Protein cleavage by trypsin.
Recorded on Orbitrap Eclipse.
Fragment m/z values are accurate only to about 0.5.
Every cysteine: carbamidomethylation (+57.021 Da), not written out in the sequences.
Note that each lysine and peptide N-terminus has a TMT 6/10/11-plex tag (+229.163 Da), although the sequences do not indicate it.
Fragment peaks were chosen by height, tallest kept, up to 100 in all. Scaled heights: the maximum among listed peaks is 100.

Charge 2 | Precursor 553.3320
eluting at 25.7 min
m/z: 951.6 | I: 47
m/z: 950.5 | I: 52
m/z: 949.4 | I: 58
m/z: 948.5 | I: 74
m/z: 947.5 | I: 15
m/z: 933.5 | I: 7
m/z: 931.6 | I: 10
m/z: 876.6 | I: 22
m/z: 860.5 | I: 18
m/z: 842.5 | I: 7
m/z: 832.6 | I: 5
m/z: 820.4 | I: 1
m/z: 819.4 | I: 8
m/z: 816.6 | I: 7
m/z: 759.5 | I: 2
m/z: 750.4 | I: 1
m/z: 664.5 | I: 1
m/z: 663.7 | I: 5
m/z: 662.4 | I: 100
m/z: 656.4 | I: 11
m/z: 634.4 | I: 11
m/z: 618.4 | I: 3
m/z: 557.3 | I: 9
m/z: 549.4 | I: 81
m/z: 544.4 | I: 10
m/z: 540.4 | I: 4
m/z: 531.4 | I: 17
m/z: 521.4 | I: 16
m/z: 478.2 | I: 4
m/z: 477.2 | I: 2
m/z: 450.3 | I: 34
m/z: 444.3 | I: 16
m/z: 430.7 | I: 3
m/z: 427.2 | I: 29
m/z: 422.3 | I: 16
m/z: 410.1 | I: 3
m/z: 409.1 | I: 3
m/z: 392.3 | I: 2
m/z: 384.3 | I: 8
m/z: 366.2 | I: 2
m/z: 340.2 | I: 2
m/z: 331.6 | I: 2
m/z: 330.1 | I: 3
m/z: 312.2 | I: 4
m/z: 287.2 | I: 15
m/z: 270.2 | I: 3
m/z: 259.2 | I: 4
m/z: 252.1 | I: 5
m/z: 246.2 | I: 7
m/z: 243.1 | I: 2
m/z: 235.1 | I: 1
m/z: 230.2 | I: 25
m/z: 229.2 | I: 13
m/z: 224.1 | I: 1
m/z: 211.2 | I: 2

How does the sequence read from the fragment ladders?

Precursor at m/z 553.3320 and 2+, hence neutral mass 1104.649 Da.

In the y series, reading runs from the C-terminus and begins at water plus a proton (19.018):
y2 246.2: +227.2 = possibly A + R, or L/I + N, or Q + V
y4 444.3: +198.1 = possibly P + T, or V + V
y5 557.3: +113.0 = L/I
y6 656.4: +99.1 = V
y7 819.4: +163.0 = Y
Last y -> MH+ (whole peptide): 286.3 = G with the terminal +229.16

b-ion ladder, read starting at the N-terminus, from a single proton (1.007):
b1 287.2: +286.2 = G with the terminal +229.16
b2 450.3: +163.1 = Y
b3 549.4: +99.1 = V
b4 662.4: +113.0 = L/I
b5 759.5: +97.1 = P
b6 860.5: +101.0 = T
b7 931.6: +71.1 = A
End of the b ladder to MH+ - H2O: 156.0 = R

Match: GYVLPTAR, calculated mass 1104.649 Da. The steps do not tell L from I, so the letters chosen there are not shown by the ladders.

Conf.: high, 99%
Fragment ions: 229.2 -> y2-NH3; 246.2 -> y2; 259.2 -> a1; 287.2 -> b1; 330.1 -> y3-NH3; 422.3 -> a2; 427.2 -> y4-NH3; 444.3 -> y4; 450.3 -> b2; 521.4 -> a3; 531.4 -> b3-H2O; 540.4 -> y5-NH3; 544.4 -> prec-H2O^2+; 549.4 -> b3; 557.3 -> y5; 634.4 -> a4; 656.4 -> y6; 662.4 -> b4; 759.5 -> b5; 819.4 -> y7; 820.4 -> y7 M+1; 832.6 -> a6; 842.5 -> b6-H2O; 860.5 -> b6; 931.6 -> b7